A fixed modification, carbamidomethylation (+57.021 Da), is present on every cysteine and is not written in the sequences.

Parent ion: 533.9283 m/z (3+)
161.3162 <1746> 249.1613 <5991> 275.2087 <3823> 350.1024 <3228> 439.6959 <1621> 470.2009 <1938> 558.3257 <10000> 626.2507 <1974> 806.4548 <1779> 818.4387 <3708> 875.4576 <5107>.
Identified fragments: 249.1613 [a2]; 275.2087 [y2]; 350.1024 [int(DSM[Oxidation])]; 558.3257 [y5]; 626.2507 [b5]; 818.4387 [y7]; 875.4576 [y8]
Leading candidate: YLDSM[Oxidation]VGPYPADKK
Reliability: very likely
Alternatives: n/a
Mods: oxidation on M5
Molecular formula: C72H110N16O23S
Intensity explained: 83%
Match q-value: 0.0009
Neutral mass: 1598.763 Da
Order taken from the database: Y1-M5, P8-Y9, P10-D12

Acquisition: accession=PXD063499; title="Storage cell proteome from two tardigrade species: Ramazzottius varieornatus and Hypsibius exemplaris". Organisms in this study: Ramazzottius varieornatus and Hypsibius exemplaris. Experimental condition: material: storage cells; treatment: starved 48 h. Peptides were produced with trypsin as the protease. Note that the data were acquired on Orbitrap Exploris 480 with HCD fragmentation.